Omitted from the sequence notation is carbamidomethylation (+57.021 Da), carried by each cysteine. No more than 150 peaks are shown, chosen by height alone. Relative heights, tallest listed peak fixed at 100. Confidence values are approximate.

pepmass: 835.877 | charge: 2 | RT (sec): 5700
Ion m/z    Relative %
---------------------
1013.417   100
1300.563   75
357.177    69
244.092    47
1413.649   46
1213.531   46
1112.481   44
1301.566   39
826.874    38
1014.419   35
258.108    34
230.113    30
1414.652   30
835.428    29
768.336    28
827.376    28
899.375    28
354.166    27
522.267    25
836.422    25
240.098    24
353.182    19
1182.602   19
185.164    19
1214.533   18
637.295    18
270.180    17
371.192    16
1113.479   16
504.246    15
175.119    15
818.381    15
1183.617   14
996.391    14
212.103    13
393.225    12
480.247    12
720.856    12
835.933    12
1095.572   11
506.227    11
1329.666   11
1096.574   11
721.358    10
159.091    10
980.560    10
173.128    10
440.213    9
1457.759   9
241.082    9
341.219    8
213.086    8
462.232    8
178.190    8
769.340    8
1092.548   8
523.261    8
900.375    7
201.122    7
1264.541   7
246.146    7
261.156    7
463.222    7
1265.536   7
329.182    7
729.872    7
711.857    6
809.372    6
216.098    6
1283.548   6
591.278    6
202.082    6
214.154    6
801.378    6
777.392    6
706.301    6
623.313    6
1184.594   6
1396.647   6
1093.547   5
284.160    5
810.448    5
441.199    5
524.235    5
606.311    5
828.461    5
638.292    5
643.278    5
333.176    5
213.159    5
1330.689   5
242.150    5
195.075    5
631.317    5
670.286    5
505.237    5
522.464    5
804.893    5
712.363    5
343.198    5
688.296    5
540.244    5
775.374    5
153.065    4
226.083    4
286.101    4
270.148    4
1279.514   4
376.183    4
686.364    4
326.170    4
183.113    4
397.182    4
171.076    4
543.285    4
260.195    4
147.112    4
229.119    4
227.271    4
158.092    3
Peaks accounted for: 175.119 is y1; 393.225 is y3; 522.267 is y4; 637.295 is y5; 768.336 is y6; 899.375 is y7; 1013.417 is y8; 1112.481 is y9; 1213.531 is y10; 1300.563 is y11; 1413.649 is y12; 258.108 is b2; 371.192 is b3; 158.092 is y1-NH3; 505.237 is y4-NH3; 996.391 is y8-NH3; 1283.548 is y11-NH3; 240.098 is b2-H2O; 241.082 is b2-NH3; 353.182 is b3-H2O; 354.166 is b3-NH3; 440.213 is b4-H2O; 441.199 is b4-NH3; 230.113 is a2; 343.198 is a3; 826.874 is parent-H2O^2; 173.128 is int(LS-CO); 183.113 is int(LS-H2O); 201.122 is int(LS); 769.340 is y6 13C; 827.376 is parent-H2O^2 13C; 900.375 is y7 13C; 1014.419 is y8 13C; 1113.479 is y9 13C; 1214.533 is y10 13C; 1301.566 is y11 13C; 1414.652 is y12 13C
Peptide call: QELSTVNMMDEFAR (confident, 99%)
Modifications: none; Calculated monoisotopic mass: 1669.7440 Da; Share of listed intensity explained: 55%; Bonds covered: 11 of 13; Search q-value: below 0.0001; Organism: Homo sapiens; Order not shown by the fragments: Q1-E2, F12-A13

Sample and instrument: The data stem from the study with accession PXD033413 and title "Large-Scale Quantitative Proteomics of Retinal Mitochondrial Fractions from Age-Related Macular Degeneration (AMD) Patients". Species: Homo sapiens. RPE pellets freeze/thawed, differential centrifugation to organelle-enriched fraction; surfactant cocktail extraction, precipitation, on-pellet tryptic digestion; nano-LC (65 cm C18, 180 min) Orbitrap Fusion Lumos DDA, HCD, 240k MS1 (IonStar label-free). Conditions of this sample: material: retinal pigment epithelium, organelle-enriched fraction; clinical group: early AMD (Minnesota Grading System stage 2). Enzymatic digestion was performed using trypsin. Measured on Orbitrap Fusion Lumos.